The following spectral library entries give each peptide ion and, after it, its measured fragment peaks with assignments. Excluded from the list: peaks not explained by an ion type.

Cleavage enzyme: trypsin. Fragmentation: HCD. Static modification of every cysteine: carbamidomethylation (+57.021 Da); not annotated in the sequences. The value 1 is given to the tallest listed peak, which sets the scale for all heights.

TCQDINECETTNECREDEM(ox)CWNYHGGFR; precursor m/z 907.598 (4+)
[
{159.091, 0.141} [immonium W]
{175.118, 0.214} [y1]
{198.087, 0.085} [internal TN-H2O]
{216.097, 0.164} [internal TN]
{234.090, 0.235} [a2]
{244.092, 0.365} [internal QD]
{262.085, 1.000} [b2]
{272.070, 0.102} [internal EC-H2O]
{287.148, 0.116} [y5 2+]
{289.096, 0.104} [internal CQ]
{290.080, 0.106} [internal EC]
{357.177, 0.121} [internal QDI]
{390.143, 0.125} [b3]
{404.122, 0.273} [internal CQD]
{436.230, 0.355} [y4]
{505.169, 0.357} [b4]
{573.288, 0.294} [y5]
{618.251, 0.100} [b5]
{736.351, 0.193} [y6]
{826.656, 0.101} [y19 3+]
{850.392, 0.297} [y7]
{903.339, 0.169} [p-NH3 4+]
{903.591, 0.186} [p-NH3 4+ 13C]
{903.841, 0.213} [p-NH3 4+ 13C2]
{923.016, 0.147} [y21 3+]
{1004.043, 0.145} [y23 3+]
{1004.377, 0.364} [y23 3+ 13C]
{1036.475, 0.147} [y8]
{1080.083, 0.187} [y25 3+]
{1122.768, 0.300} [y26 3+]
{1156.954, 0.108} [y18-CH4SO 2+]
{1188.958, 0.135} [y18 2+]
{1207.481, 0.104} [y19-CH4SO 2+]
{1239.477, 0.143} [y19 2+]
{1272.004, 0.084} [y20-CH4SO 2+]
{1304.005, 0.120} [y20 2+]
{1384.014, 0.090} [y21 2+]
]
Estimated confidence: 0.99